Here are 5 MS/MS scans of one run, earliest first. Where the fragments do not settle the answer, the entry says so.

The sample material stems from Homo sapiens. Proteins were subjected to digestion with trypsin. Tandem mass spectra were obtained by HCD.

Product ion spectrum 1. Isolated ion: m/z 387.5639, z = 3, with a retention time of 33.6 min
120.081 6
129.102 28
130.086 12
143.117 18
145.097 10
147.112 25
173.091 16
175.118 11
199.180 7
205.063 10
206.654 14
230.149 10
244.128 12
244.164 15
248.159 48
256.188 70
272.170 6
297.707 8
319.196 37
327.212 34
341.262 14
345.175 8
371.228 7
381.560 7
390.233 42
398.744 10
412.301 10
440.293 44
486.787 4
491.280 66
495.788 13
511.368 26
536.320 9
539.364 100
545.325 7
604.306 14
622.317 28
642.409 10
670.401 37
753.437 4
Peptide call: (ac)-VGKIVMTAATK
Chance of being right: 0.90
Formula: C51H93N13O15S | Cleavages seen: 6 of 10 | Protein match: Aldehyde dehydrogenase family 3 member B2 (ALDH3B2, P48448)
Labelled peaks: 129.102 [y1-H2O], 130.086 [y1-NH3], 145.097 [internal TA-CO], 147.112 [y1], 173.091 [internal TA], 230.149 [y2-H2O], 244.128 [internal TAA], 248.159 [y2], 319.196 [y3], 345.175 [internal TAAT], 381.560 [prec-H2O 3+], 390.233 [y4], 491.280 [y5], 604.306 [y6-H2O], 622.317 [y6]

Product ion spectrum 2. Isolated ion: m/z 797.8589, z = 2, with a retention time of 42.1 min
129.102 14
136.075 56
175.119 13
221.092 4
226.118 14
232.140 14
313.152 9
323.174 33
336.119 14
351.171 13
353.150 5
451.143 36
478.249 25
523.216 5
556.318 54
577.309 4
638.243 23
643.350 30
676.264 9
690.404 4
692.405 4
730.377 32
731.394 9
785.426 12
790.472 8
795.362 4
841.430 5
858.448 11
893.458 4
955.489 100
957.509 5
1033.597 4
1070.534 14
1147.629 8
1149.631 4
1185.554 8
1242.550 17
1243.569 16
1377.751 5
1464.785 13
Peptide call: (ac)-FYGDDPQSSPNLGR
Chance of being right: 0.99
Formula: C69H99N19O25 | Cleavages seen: 10 of 13 | Protein match: Aldehyde dehydrogenase family 3 member B1 (ALDH3B1, P43353)
Labelled peaks: 136.075 [Y immonium], 175.119 [y1], 221.092 [internal YG], 226.118 [internal PQ], 232.140 [y2], 313.152 [internal PQS], 336.119 [internal YGD], 353.150 [b2], 451.143 [internal YGDD], 478.249 [y9 2+], 556.318 [y5], 643.350 [y6], 730.377 [y7], 841.430 [y8-NH3], 858.448 [y8], 955.489 [y9], 1070.534 [y10], 1185.554 [y11], 1242.550 [y12]

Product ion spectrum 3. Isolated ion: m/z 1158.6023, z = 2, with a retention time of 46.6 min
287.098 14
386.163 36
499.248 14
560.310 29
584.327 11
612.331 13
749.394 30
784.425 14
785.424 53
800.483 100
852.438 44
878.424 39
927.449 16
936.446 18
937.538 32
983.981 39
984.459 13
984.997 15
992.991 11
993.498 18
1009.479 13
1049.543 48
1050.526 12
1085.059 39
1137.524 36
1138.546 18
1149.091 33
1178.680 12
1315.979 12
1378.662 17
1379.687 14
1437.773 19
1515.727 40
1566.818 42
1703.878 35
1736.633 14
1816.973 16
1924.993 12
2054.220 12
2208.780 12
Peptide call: DGNVLLHEMQIQHPTASLIAK with an M+1 precursor
Chance of being right: 0.90
Formula: C101H167N29O31S | Cleavages seen: 14 of 20 | Protein match: T-complex protein 1 subunit zeta (CCT6A, P40227)
Labelled peaks: 287.098 [b3], 386.163 [b4], 499.248 [b5], 612.331 [b6], 749.394 [b7], 800.483 [y8], 852.438 [y15 2+], 878.424 [b8], 927.449 [b17-H2O 2+], 936.446 [b17 2+], 937.538 [y9], 983.981 [b18-H2O 2+], 984.459 [b18-NH3 2+], 992.991 [b18 2+], 993.498 [b18 2+ iso1], 1009.479 [b9], 1049.543 [b19 2+], 1085.059 [b20 2+], 1137.524 [b10], 1149.091 [prec-H2O 2+], 1178.680 [y11], 1378.662 [b12], 1437.773 [y13], 1515.727 [b13], 1566.818 [y14], 1703.878 [y15], 1816.973 [y16]

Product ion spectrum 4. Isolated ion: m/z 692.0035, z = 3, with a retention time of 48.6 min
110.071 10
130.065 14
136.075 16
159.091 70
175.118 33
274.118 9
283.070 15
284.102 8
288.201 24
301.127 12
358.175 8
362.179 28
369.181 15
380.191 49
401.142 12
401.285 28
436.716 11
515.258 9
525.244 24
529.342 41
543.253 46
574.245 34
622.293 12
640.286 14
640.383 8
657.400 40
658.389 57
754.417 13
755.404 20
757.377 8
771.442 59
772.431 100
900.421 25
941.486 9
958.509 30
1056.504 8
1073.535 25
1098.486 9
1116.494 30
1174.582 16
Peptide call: EIHYPPYTDWN(deam)QQLLR
Chance of being right: 0.65
Competing matches: EIHYPPYTDWNQ(deam)QLLR - 0.35
Protein match: Aldehyde dehydrogenase family 3 member B2 (ALDH3B2, P48448)
Labelled peaks (best match): 110.071 [H immonium], 136.075 [Y immonium], 159.091 [W immonium], 175.118 [y1], 288.201 [y2], 301.127 [internal HY], 358.175 [internal YPP], 362.179 [b3-H2O], 369.181 [b6 2+], 380.191 [b3], 401.285 [y3], 515.258 [a4], 525.244 [b4-H2O], 529.342 [y4], 543.253 [b4], 574.245 [internal PPYTD], 622.293 [b5-H2O], 657.400 [y5], 755.404 [y6-NH3], 757.377 [y12-H2O 2+], 772.431 [y6], 900.421 [b7], 941.486 [y7-NH3], 958.509 [y7], 1056.504 [y8-NH3], 1073.535 [y8], 1098.486 [b9-H2O], 1116.494 [b9], 1174.582 [y9]

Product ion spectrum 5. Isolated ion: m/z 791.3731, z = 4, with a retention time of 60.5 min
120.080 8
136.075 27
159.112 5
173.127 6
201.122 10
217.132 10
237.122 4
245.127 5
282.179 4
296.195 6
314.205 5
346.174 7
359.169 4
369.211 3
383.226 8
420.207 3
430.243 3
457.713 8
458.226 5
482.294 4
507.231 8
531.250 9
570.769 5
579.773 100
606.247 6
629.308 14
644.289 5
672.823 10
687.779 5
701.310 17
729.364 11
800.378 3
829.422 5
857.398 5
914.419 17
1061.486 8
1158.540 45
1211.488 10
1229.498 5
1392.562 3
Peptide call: TSSGSFGGNEGFTYISLLSVPFGGVGHSGMGR
Chance of being right: 0.90
Formula: C139H208N38O45S | Cleavages seen: 14 of 31 | Protein match: Aldehyde dehydrogenase family 3 member B2 (ALDH3B2, P48448)
Labelled peaks: 120.080 [F immonium], 136.075 [Y immonium], 173.127 [internal IS-CO], 201.122 [internal IS], 217.132 [internal PF-CO], 245.127 [internal PF], 296.195 [internal ISL-H2O], 314.205 [internal ISL], 359.169 [internal PFGG], 457.713 [y10 2+], 507.231 [y5], 531.250 [y11 2+], 570.769 [y12-H2O 2+], 579.773 [y12 2+], 606.247 [b7-H2O], 629.308 [y13 2+], 644.289 [y6], 672.823 [y14 2+], 701.310 [y7], 729.364 [y15 2+], 800.378 [y8], 829.422 [y17 2+], 857.398 [y9], 914.419 [y10], 1061.486 [y11], 1158.540 [y12], 1211.488 [b13-H2O], 1229.498 [b13], 1392.562 [b14]